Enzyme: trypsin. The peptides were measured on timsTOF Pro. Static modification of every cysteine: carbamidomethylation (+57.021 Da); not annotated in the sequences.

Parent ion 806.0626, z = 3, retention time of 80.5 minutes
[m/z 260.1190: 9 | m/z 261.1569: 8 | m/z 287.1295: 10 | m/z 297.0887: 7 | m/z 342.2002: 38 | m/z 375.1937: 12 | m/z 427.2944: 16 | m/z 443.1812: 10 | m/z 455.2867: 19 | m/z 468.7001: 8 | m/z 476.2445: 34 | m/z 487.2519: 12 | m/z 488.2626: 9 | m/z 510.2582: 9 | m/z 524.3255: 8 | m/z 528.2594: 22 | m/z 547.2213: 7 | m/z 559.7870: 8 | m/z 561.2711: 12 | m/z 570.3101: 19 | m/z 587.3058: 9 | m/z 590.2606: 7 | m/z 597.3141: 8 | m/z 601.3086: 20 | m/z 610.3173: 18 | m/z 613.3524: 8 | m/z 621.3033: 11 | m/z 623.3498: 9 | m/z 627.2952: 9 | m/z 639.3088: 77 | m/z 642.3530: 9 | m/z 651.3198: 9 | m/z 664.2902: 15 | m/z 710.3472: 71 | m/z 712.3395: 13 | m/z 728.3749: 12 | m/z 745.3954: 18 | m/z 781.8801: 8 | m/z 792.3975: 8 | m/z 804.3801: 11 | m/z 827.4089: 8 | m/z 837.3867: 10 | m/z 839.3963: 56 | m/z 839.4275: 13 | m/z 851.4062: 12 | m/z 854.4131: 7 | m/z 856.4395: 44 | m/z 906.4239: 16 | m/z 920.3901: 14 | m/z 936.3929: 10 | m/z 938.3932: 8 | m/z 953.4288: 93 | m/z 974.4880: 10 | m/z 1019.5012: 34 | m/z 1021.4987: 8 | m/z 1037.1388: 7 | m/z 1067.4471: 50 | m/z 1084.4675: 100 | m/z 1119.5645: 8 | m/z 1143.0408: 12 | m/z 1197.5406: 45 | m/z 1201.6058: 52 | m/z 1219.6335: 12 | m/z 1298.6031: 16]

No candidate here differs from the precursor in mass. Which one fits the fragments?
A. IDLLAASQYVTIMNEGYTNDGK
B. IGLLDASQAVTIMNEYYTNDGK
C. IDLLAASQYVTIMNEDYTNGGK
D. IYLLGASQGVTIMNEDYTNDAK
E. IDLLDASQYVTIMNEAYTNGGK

It is E, IDLLDASQYVTIMNEAYTNGGK.

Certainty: 0.99
Peaks accounted for: 261.1569: y_3; 375.1937: y_4; 476.2445: y_5; 639.3088: y_6; 710.3472: y_7; 839.3963: y_8; 953.4288: y_9; 1084.4675: y_10; 1197.5406: y_11; 1298.6031: y_12; 342.2002: b_3; 455.2867: b_4; 570.3101: b_5; 728.3749: b_7; 856.4395: b_8; 1019.5012: b_9; 1219.6335: b_11; 621.3033: y_6-H2O; 936.3929: y_9-NH3; 468.7001: y_9-NH3++; 1067.4471: y_10-NH3; 1143.0408: y_21-H2O++; 623.3498: b_6-H2O; 839.4275: b_8-NH3; 1201.6058: b_11-H2O